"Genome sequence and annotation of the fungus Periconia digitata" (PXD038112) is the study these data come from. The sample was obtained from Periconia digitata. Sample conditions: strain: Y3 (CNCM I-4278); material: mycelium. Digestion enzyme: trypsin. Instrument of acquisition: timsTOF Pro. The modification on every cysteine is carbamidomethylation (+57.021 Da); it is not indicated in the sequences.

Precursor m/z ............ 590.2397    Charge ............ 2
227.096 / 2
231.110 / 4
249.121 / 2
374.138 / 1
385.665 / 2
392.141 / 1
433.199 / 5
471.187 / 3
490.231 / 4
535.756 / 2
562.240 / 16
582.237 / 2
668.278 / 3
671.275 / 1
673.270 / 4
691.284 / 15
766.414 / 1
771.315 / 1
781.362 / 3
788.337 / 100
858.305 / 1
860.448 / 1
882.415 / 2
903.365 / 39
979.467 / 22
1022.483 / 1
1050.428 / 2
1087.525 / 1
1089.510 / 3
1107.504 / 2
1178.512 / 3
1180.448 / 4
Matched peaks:
mz,ion
433.199,y(3) +EER
562.240,y(4) +E
691.284,y(5) +E
788.337,y(6) +P
903.365,y(7) +D
1050.428,y(8) +F
392.141,b(3) +EFD
673.270,y(5)-H2O
771.315,y(6)-NH3
385.665,y(6)-H2O++
374.138,b(3)-H2O
471.187,b(4)-H2O
858.305,b(7)-H2O
249.121,a(2)
Peptide: EFDPEEEER [high, 99%]
Modified residues: none | Calculated monoisotopic mass: 1178.4728 Da | Precursor error: -6.7 ppm | Share of listed intensity explained: 76% | Bond coverage: 6 of 8 | Protein match: L-lactate dehydrogenase (cytochrome) (PDIGIT_LOCUS13762, A0A9W4XYV5) | Protein positions: 97-105 | Organism: Periconia digitata | Observed mass: 1178.465 Da